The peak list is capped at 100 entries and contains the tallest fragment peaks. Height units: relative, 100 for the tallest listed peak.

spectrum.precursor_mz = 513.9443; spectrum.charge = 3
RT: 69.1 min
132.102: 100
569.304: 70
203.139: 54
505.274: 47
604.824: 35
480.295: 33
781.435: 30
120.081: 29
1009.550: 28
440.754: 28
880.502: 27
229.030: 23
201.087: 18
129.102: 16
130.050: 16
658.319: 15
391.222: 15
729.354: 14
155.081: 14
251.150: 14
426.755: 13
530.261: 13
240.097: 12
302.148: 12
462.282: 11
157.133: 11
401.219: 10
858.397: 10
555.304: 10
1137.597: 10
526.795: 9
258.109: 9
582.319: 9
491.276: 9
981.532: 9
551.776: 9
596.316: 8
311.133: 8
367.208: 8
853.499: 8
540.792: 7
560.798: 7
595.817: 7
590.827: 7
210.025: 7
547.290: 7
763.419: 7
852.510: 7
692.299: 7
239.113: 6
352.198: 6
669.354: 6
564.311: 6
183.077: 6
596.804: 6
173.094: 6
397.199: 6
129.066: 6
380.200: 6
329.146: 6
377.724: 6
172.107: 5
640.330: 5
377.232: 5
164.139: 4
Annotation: y1 132.10, b10(2+) 569.30, y2 203.14, b9(2+) 505.27, b11(2+) 604.82, b4 480.30, b7 781.44, F immonium 120.08, b9 1009.55, b8(2+) 440.75, b8 880.50, AE internal 201.09, PGFVEQ internal 658.32, b7(2+) 391.22, PG internal 155.08, HL internal 251.15, PGFVE internal 530.26, EQ-H2O internal 240.10, PGF internal 302.15, b4-H2O 462.28, PGFV internal 401.22, b10 1137.60, EQ internal 258.11, b11-NH3(2+) 596.32, EQA-H2O internal 311.13, b3 367.21, b10-NH3(2+) 560.80, b11-H2O(2+) 595.82, b7-H2O 763.42, a8 852.51, TH internal 239.11, THL internal 352.20, AE-H2O internal 183.08, AE-CO internal 173.09, EQA internal 329.15
Interpretation: KTHLPGFVEQAEAL (confidence 99%)
Calculated mass: 1538.8093 Da | Share of listed intensity explained: 73% | Backbone bonds with an ion: 9 of 13 | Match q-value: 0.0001 | Protein: Peroxiredoxin-5, mitochondrial (PRDX5, P30044) | Protein positions: 102-115

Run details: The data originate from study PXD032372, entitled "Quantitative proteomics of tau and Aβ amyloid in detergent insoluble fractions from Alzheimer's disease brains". The sample derives from Homo sapiens. The sample: material: frontal cortex; clinical group: Alzheimer's disease. Proteins were subjected to digestion with Lys-N. Instrument: Orbitrap Eclipse, HCD.